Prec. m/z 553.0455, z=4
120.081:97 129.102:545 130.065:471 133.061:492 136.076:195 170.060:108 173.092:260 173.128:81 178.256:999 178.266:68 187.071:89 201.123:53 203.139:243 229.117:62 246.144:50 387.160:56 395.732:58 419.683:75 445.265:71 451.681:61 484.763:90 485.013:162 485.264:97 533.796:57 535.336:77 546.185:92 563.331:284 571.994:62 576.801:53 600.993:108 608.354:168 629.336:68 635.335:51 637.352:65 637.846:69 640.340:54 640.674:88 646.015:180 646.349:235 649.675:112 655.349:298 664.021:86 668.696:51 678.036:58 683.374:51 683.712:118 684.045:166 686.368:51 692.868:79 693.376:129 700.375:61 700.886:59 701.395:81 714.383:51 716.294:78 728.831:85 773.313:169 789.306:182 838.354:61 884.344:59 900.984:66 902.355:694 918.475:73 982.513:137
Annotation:
133.06  y1 +N
246.14  y2 +I
129.10  b2²⁺ +KK
395.73  b7²⁺
445.27  b8²⁺ +V
900.98  b15²⁺
600.99  b15³⁺
982.51  b16²⁺ +Y
655.35  b16³⁺
229.12  y2-NH3
120.08  immonium F
136.08  immonium Y
Call: KKNGAYKVETKKYDFYIN
ID confidence: 0.90
Other possibilities: none in contention
Modifications: none | Molecular formula: C103H157N25O29 | Calculated mass: 2208.1579 Da | Mass error: -2.3 ppm | Intensity explained: 24% | Bonds covered: 6 of 17 | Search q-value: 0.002 | Species: Homo sapiens | Observed mass: 2208.153 Da | Order not fixed by the main ion series: N3-K7, E9-F15

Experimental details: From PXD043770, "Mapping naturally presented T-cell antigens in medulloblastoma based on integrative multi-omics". The specimen is from Homo sapiens. Sample details: material: brain tumor tissue; clinical group: medulloblastoma; extract: HLA class II immunoprecipitation (Tü39 and L243). Was there a digestion step? No, the peptides were measured without protease treatment. Peptides were fragmented with HCD and the spectra were recorded on Orbitrap Fusion Lumos.